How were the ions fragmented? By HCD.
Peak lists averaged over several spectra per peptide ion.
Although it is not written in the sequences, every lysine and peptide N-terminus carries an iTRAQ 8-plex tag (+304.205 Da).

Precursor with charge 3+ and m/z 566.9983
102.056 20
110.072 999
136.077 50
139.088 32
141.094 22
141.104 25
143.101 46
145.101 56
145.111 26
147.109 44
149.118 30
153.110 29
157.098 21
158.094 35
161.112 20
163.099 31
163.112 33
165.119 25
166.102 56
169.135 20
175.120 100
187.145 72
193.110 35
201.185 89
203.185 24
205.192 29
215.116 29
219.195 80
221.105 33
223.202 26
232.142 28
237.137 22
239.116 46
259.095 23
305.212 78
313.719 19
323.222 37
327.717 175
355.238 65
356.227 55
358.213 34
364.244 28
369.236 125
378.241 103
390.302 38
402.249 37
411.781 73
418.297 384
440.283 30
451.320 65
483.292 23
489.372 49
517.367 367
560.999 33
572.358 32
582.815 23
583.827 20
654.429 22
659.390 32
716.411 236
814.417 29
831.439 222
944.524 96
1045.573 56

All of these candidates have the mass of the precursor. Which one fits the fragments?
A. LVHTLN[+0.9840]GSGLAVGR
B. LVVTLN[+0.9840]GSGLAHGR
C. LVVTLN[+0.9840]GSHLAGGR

A
In terms of matched b and y ions, the counts are 14 for A, 4 for B and 5 for C.

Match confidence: 99%
Annotated peaks: {"175.120": "y1", "232.142": "y2", "402.249": "y4", "572.358": "y6", "659.390": "y7", "716.411": "y8", "831.439": "y9", "944.524": "y10", "1045.573": "y11", "418.297": "b1", "517.367": "b2", "654.429": "b3", "327.717": "b3²⁺", "378.241": "b4²⁺", "158.094": "y1-NH3", "215.116": "y2-NH3", "814.417": "y9-NH3", "582.815": "y12-H2O²⁺", "369.236": "b4-H2O²⁺", "483.292": "b6-H2O²⁺", "583.827": "b9-H2O²⁺", "390.302": "a1", "489.372": "a2", "560.999": "precursor-H2O³⁺", "157.098": "internal-VG", "221.105": "internal-HT-H2O", "237.137": "internal-VH", "239.116": "internal-HT", "110.072": "imm. H", "305.212": "whole tag"}